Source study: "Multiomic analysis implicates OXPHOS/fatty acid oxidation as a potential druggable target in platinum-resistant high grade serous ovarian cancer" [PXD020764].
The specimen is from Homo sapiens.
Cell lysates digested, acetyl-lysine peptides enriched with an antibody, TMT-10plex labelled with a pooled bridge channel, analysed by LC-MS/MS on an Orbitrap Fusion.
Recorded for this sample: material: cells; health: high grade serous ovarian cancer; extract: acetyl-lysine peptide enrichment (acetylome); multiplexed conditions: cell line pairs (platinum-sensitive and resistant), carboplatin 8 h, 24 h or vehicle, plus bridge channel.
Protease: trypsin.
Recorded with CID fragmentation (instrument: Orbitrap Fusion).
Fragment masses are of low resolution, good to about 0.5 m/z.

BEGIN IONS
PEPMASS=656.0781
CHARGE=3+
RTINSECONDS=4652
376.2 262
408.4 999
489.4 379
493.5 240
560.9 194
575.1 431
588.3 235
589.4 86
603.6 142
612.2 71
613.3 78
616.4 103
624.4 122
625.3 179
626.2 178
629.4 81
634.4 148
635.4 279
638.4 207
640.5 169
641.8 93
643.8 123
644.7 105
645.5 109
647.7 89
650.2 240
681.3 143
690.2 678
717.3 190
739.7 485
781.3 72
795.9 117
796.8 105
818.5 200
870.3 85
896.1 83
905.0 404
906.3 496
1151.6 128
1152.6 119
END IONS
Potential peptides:
1. [TMT6plex]-K[TMT6plex]IDK[Acetyl]YTEVLK[TMT6plex]: 99%
Molecular formula: C83[13C]12H159N16[15N]3O24
Precursor error: +0.3 ppm
Explained intensity: 55%
Backbone bonds with an ion: 6 of 9
Protein match: Large ribosomal subunit protein uL13 (RPL13A, P40429)
Location: 188-197
Residues the ladder does not order: K1-D3, K4-Y5
Peak labels: 376.2 = y1, 408.4 = b3^2, 489.4 = y2, 493.5 = b4^2 or b8^3, 575.1 = b5^2, 588.3 = y3, 589.4 = y3 isotope, 616.4 = b6-H2O^2, 650.2 = prec-H2O^3, 690.2 = b7^2 or y9^2, 717.3 = y4, 739.7 = b8^2, 795.9 = b9^2, 818.5 = y5, 1151.6 = y7